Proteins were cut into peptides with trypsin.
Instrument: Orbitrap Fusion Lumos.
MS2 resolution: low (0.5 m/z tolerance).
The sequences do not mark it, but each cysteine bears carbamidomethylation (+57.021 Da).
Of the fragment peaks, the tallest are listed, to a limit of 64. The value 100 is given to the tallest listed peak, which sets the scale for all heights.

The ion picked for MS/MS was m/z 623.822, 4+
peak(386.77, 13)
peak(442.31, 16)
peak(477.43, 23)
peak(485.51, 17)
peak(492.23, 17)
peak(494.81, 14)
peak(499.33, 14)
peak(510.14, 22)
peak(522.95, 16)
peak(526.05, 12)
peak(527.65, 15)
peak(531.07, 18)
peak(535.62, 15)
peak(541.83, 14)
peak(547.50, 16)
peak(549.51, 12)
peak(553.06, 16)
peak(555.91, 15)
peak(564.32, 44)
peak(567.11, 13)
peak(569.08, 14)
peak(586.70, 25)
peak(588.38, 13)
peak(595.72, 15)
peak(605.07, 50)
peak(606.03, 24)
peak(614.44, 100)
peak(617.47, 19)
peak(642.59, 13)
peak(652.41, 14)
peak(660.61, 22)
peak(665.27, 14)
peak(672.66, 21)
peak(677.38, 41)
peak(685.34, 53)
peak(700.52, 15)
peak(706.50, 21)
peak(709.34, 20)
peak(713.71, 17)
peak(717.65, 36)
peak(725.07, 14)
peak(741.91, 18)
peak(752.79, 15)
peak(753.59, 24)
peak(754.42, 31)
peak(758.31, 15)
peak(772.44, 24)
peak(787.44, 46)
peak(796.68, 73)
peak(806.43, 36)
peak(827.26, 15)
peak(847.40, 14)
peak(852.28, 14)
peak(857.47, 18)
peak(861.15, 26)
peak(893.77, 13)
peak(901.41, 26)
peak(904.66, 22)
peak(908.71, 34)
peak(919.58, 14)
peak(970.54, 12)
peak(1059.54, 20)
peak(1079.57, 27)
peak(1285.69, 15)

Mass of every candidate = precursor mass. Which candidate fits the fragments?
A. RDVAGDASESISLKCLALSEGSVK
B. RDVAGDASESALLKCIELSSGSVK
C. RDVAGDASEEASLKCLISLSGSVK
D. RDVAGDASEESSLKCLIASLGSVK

Select B (RDVAGDASESALLKCIELSSGSVK). Counting the matched b and y ions gives 18 for A, 29 for B, 19 for C and 14 for D.

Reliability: high, 99%
Marked peaks: 614.44 (b(6)); 796.68 (y(15)++); 685.34 (b(7)); 787.44 (b(15)++); 564.32 (y(6)); 677.38 (y(7)); 717.65 (y(13)++); 806.43 (y(8)); 908.71 (b(17)++); 754.42 (b(8)-H2O); 1079.57 (y(10)); 861.15 (y(16)++); 901.41 (b(9)); 772.44 (b(8)); 477.43 (y(5)); 904.66 (y(17)++); 1059.54 (b(11)); 442.31 (b(4)); 1285.69 (b(13)); 919.58 (y(9)); 499.33 (b(5)); 494.81 (b(10)++); 386.77 (b(8)++)